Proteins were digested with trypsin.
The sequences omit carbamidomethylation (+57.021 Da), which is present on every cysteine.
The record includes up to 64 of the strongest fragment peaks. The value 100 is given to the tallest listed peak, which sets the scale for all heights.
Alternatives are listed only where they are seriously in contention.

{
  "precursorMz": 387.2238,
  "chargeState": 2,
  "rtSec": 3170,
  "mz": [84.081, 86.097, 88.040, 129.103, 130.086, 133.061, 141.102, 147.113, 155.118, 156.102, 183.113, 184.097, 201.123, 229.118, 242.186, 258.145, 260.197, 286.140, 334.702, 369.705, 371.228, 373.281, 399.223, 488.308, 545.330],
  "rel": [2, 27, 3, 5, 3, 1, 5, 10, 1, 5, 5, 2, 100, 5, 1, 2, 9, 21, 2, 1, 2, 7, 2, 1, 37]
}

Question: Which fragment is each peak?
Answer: y1 147.113; y2 260.197; y3 373.281; y4 488.308; y5 545.330; b2 229.118; b3 286.140; y1-H2O 129.103; y1-NH3 130.086; y2-H2O 242.186; a1 88.040; a2 201.123; a3 258.145; IGDL internal 399.223; Imm-K-NH3 84.081; Imm-L/I 86.097

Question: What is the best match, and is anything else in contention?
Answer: DIGDLLK
How sure: 99%

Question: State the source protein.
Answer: Alpha-1,4 glucan phosphorylase (SMACR_09126, A0A8S8ZGG3), residues 690 to 696.

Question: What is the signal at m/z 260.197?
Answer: Peak at m/z 260.197, assigned y2: the last 2 residues (LK), charge 1+.

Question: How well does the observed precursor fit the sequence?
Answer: Using the theoretical m/z of 387.2238, one obtains an error of 0.0 ppm.